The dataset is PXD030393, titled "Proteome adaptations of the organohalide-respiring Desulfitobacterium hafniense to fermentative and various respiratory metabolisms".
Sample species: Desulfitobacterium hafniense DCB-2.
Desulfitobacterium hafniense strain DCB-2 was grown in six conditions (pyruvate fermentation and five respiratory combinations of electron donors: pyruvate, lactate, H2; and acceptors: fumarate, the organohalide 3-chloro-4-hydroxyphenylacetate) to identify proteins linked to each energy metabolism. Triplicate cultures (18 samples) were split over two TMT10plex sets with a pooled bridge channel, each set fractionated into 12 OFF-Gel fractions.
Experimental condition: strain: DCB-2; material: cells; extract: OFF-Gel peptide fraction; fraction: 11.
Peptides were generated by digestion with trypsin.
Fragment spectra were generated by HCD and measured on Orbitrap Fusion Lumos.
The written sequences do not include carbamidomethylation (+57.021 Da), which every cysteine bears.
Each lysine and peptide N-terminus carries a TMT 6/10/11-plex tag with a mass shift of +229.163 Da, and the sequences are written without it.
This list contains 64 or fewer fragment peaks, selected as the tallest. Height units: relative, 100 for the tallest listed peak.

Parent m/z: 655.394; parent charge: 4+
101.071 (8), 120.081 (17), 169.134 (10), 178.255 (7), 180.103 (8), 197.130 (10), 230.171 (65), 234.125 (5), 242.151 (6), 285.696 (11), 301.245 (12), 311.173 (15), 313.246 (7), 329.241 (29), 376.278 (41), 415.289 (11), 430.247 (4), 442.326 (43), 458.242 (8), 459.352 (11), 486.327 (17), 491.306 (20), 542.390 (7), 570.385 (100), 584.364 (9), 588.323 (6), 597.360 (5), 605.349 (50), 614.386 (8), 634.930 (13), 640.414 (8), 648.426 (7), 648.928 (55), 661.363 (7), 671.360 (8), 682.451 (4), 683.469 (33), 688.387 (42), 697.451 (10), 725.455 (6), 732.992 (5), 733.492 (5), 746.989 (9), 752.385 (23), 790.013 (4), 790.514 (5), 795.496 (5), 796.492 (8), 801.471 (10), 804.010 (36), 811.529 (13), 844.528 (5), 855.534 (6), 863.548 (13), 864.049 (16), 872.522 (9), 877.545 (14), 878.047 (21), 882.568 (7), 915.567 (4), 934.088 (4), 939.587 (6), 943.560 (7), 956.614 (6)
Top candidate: VIQIQAGKPVNFLM(+15.99)NDK [near certain]
Mods: oxidation on M14; Cleavages seen: 16 of 16; Protein match: CoA-substrate-specific enzyme activase (Dhaf_3911, B8FSD8); Taxon: Desulfitobacterium hafniense; Order not fixed by the main ion series: none
Peak labels:
m/z 101.07: imm Q
m/z 120.08: imm F
m/z 169.13: internal-PV-CO
m/z 197.13: internal-PV
m/z 230.17: cleaved tag
m/z 242.15: internal-IQ
m/z 301.25: a1
m/z 311.17: internal-PVN
m/z 329.24: b1
m/z 376.28: y1
m/z 415.29: internal-GK
m/z 442.33: b2
m/z 458.24: internal-PVNF
m/z 486.33: internal-AGK
m/z 491.31: y2
m/z 542.39: a3
m/z 570.39: b3
m/z 588.32: y3-NH3
m/z 605.35: y3
m/z 614.39: internal-QAGK
m/z 640.41: b8-NH3^2
m/z 648.93: b8^2
m/z 683.47: b4
m/z 688.39: y4-CH4SO
m/z 697.45: b9^2
m/z 746.99: b10^2
m/z 752.39: y4
m/z 795.50: b11-NH3^2
m/z 801.47: y5-CH4SO
m/z 804.01: b11^2
m/z 811.53: b5
m/z 877.55: b12^2
m/z 878.05: b12^2 iso1
m/z 882.57: b6
m/z 934.09: b13^2
m/z 939.59: b7